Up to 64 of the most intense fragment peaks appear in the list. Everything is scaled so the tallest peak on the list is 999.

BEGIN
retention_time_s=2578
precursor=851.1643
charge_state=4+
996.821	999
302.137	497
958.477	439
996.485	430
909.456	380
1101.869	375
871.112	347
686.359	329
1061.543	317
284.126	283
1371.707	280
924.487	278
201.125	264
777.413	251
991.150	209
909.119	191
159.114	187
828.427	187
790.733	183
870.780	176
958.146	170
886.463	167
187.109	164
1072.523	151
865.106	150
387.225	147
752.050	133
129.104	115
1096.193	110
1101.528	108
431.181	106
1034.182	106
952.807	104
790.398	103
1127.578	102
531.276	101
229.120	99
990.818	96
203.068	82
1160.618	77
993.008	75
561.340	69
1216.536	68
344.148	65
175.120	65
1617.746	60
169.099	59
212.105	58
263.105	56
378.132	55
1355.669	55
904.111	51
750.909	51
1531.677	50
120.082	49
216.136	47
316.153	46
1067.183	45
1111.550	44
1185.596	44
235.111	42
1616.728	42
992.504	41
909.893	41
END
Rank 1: VSDIDFDQIDNRPDGQSKPNVHFSEIATTR [99%]
Mods: none; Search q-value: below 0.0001
Identified fragments: immonium F at 120.08 | a2 at 159.11 | b2-H2O at 169.10 | y1 at 175.12 | b2 at 187.11 | int DI-CO at 201.13 | int SD at 203.07 | int PN at 212.11 | int SK at 216.14 | int DI at 229.12 | int FS at 235.11 | int DF at 263.11 | b3-H2O at 284.13 | b3 at 302.14 | int SDI at 316.15 | int DID at 344.15 | int DFD at 378.13 | int IATT at 387.23 | int SDID at 431.18 | y9++ at 531.28 | y5 at 561.34 | y12++ at 686.36 | y20+++ at 752.05 | y7 at 777.41 | y21+++ at 790.40 | y21+++ isotope at 790.73 | y23+++ at 870.78 | y23+++ isotope at 871.11 | y16++ at 886.46 | y24+++ at 909.12 | y24+++ isotope at 909.46 | y8 at 924.49 | y25+++ at 958.15 | y25+++ isotope at 958.48 | y18++ at 992.50 | y18++ isotope at 993.01 | y26+++ at 996.49 | y26+++ isotope at 996.82 | y27+++ at 1034.18 | y9 at 1061.54 | y28+++ at 1072.52 | y29+++ at 1101.53 | y29+++ isotope at 1101.87 | y20++ at 1127.58 | y10 at 1160.62 | y12 at 1371.71

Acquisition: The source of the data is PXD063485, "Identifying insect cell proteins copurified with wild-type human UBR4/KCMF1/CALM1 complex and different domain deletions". Organism: Trichoplusia ni. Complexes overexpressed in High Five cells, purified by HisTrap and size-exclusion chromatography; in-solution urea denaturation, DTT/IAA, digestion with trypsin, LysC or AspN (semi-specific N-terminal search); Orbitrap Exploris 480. Proteolysis was carried out with trypsin. The instrument was Orbitrap Exploris 480, and the fragmentation method was HCD.